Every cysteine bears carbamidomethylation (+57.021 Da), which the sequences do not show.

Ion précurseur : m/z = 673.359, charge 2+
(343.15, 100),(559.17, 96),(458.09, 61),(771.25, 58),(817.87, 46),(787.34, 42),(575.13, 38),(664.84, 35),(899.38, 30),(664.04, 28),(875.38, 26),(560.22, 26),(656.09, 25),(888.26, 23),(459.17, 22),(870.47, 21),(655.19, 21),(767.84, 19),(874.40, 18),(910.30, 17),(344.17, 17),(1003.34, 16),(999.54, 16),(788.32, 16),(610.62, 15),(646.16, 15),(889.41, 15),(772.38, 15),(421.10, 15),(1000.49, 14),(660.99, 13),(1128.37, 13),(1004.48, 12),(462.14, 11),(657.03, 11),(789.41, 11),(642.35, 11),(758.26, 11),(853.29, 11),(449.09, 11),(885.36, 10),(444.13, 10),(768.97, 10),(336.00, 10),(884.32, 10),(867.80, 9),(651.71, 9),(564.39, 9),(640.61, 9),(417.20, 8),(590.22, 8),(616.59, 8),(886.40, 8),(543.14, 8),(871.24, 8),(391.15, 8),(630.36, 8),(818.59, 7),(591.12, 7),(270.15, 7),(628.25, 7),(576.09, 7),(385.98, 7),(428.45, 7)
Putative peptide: AFGADLVLTDPAR
Certainty: firm
Modifications: none | Share of listed intensity explained: 52% | Bond coverage: 7 of 12 | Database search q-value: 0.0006 | Precursor neutral mass: 1344.703 Da
Fragment annotation:
mz,ion
343.15,y3
458.09,y4
559.17,y5
771.25,y7
385.98,y7²⁺
884.32,y8
999.54,y9
564.39,y11²⁺
462.14,b5
575.13,b6
787.34,b8
888.26,b9
1003.34,b10
655.19,y6-NH3
444.13,b5-H2O
459.17,y4 13C
560.22,y5 13C
576.09,b6 13C
772.38,y7 13C
788.32,b8 13C
889.41,b9 13C
1004.48,b10 13C

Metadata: The sample was digested using trypsin. Dissociation method: CID. MS2 resolution: low (0.5 m/z tolerance).